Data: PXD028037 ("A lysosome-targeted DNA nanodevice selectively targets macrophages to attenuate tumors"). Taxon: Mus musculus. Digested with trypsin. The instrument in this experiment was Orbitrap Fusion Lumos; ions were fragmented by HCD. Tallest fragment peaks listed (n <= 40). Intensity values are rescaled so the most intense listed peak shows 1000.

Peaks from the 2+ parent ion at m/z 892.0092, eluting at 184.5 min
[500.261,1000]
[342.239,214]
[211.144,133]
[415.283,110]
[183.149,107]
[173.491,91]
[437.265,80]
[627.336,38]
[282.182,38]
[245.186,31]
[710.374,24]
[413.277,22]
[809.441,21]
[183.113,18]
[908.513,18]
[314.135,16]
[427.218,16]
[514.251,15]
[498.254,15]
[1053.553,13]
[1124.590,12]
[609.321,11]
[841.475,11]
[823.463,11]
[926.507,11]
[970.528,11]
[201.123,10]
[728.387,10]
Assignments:
y2	245.19
y3	342.24
y4	413.28
b2	201.12
b2-H2O	183.11
b3-H2O	282.18
b9-H2O	908.51
Call: VTVPESSLITLETAPLL, probability 90%
Theoretical neutral mass: 1782.0026 Da | Share of listed intensity explained: 17% | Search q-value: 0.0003 | Protein match: Transmembrane protein 115 (Tmem115, Q9WUH1) | Location: 334-350